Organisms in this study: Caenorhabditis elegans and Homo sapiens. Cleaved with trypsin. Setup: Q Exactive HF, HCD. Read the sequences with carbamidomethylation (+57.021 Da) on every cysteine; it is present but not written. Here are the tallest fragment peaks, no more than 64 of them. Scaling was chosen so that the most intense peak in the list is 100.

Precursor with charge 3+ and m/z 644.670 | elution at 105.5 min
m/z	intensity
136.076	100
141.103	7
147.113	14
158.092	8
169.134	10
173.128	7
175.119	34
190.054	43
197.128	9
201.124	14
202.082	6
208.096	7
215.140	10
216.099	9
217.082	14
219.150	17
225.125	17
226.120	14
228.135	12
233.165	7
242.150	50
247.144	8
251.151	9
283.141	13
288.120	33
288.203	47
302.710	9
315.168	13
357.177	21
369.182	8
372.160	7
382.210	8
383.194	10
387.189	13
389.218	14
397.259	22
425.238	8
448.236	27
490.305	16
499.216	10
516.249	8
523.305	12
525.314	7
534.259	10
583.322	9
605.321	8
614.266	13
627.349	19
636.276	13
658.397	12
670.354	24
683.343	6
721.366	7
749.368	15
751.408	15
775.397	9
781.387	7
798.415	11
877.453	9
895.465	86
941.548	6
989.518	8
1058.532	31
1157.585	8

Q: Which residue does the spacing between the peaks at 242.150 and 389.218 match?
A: The gap amounts to 147.068; the matching residue is phenylalanine (F) at residue mass 147.068.

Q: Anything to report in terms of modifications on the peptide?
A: None.

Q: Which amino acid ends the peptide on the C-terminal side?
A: Lysine [K].

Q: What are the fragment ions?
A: 147.113 is y1 +K | 397.259 is y3 +HL | 583.322 is y5 +AD | 670.354 is y6 +S | 798.415 is y7 +Q | 895.465 is y8 +P | 448.236 is y8^2 | 1058.532 is y9 +Y | 1157.585 is y10 +V | 242.150 is b2 +LQ | 389.218 is b3 +F | 775.397 is b7 | 781.387 is y7-NH3 | 877.453 is y8-H2O | 225.125 is b2-NH3 | 216.099 is QS internal | 217.082 is SE internal | 219.150 is FV-CO internal | 226.120 is PQ internal | 247.144 is FV internal | 251.151 is HL internal | 288.120 is SEA internal | 387.189 is VSEA internal | 499.216 is PQSAD internal | 636.276 is PQSADH internal | 136.076 is imm. Y

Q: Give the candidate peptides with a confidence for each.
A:
1) LQFVSEAVYPQSADHLK (prob. 99%)

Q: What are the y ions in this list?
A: y1, y3, y5, y6, y7, y8, y9 and y10.

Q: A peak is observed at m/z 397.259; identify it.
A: The peak at m/z 397.259 is the ion y3, which here means the last 3 residues (HLK), charge 1+.

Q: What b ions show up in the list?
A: b2, b3 and b7.

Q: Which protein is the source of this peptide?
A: MADF domain-containing protein (C38C3.3, A5A8Q7, Caenorhabditis elegans), residues 247 to 263.